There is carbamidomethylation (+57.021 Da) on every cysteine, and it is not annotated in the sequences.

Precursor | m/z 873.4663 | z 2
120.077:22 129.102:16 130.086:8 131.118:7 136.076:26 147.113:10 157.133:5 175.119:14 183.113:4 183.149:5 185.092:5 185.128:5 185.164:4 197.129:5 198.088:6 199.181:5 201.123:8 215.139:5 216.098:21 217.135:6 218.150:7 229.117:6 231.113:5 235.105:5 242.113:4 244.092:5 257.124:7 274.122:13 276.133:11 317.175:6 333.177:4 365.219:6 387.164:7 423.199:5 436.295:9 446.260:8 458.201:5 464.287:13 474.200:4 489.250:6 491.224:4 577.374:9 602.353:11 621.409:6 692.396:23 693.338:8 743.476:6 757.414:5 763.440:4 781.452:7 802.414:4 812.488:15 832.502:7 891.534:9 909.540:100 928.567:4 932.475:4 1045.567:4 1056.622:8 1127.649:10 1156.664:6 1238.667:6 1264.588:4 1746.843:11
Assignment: GASQFQAFPPLGVLDAK 99%
Modified residues: none; Molecular formula: C81H124N20O23; Explained intensity: 49%; Bond coverage: 10 of 16
Annotated peaks:
147.113 → y1
218.150 → y2
333.177 → y3
446.260 → y4
602.353 → y6
812.488 → y8
909.540 → y9
1127.649 → y11
216.098 → b3
491.224 → b5
129.102 → y1-H2O
130.086 → y1-NH3
201.123 → y2-NH3
891.534 → y9-H2O
1238.667 → y12-NH3
198.088 → b3-H2O
474.200 → b5-NH3
229.117 → int(LD)
276.133 → int(QF)
365.219 → int(PPLG)
464.287 → int(PPLGV)
577.374 → int(PPLGVL)

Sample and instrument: The sample was prepared from Schistosoma mansoni. Sample details: material: male head; time: adult, 45 days after mouse infection; sex: male. enzyme=trypsin.